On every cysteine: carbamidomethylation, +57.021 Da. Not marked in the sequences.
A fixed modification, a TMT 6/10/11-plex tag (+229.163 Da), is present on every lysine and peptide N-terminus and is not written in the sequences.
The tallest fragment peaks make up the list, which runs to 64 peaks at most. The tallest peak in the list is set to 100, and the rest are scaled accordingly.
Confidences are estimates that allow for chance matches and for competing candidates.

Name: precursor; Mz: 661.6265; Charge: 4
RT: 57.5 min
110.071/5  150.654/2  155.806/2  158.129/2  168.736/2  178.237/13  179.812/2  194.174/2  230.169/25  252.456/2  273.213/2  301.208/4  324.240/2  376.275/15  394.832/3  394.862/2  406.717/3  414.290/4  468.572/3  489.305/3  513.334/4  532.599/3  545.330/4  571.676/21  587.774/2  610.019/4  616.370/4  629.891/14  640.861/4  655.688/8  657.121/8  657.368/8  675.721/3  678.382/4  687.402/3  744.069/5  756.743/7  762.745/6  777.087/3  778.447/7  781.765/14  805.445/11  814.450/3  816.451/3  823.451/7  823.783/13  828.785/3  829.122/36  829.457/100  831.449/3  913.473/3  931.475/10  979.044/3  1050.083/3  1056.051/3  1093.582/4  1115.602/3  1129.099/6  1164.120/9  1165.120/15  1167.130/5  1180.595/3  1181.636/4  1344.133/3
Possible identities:
* ALMAAEDKYSQKEDK (99%)
Chemical formula: C105[13C]16H199N23[15N]4O35S
Calculated mass: 2642.4761 Da
Mass error: +0.3 ppm
Cleavages seen: 10 of 14
Protein match: Tropomyosin 1 (TPM1, A0ABI7YX75)
Organism: Felis catus
Order taken from the database: Y9-Q11, K12-D14
What each peak is:
110.071/5 [none]  150.654/2 [none]  155.806/2 [none]  158.129/2 [none]  168.736/2 [none]  178.237/13 [none]  179.812/2 [none]  194.174/2 [none]  230.169/25 [intact tag]  252.456/2 [none]  273.213/2 [a1]  301.208/4 [b1]  324.240/2 [none]  376.275/15 [y1]  394.832/3 [none]  394.862/2 [none]  406.717/3 [none]  414.290/4 [b2]  468.572/3 [none]  489.305/3 [y4 2+]  513.334/4 [none]  532.599/3 [none]  545.330/4 [b3]  571.676/21 [y8 3+]  587.774/2 [none]  610.019/4 [y9 3+]  616.370/4 [b4]  629.891/14 [none]  640.861/4 [none]  655.688/8 [none]  657.121/8 [precursor-H2O 4+]  657.368/8 [precursor-NH3 4+]  675.721/3 [none]  678.382/4 [y7 2+]  687.402/3 [b5]  744.069/5 [y13 3+]  756.743/7 [b14 3+]  762.745/6 [none]  777.087/3 [none]  778.447/7 [none]  781.765/14 [y14 3+]  805.445/11 [none]  814.450/3 [none]  816.451/3 [b6]  823.451/7 [none]  823.783/13 [none]  828.785/3 [none]  829.122/36 [none]  829.457/100 [none]  831.449/3 [none]  913.473/3 [b7-H2O]  931.475/10 [b7]  979.044/3 [y10 2+]  1050.083/3 [y12 2+]  1056.051/3 [none]  1093.582/4 [none]  1115.602/3 [y13 2+]  1129.099/6 [none]  1164.120/9 [none]  1165.120/15 [none]  1167.130/5 [none]  1180.595/3 [none]  1181.636/4 [none]  1344.133/3 [none]

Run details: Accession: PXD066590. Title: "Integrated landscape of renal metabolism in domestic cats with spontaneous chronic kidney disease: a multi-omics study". Material from Felis catus was analysed. Sample conditions: material: kidney medulla. Enzymatic digestion was performed using trypsin. Run on Orbitrap Fusion Lumos.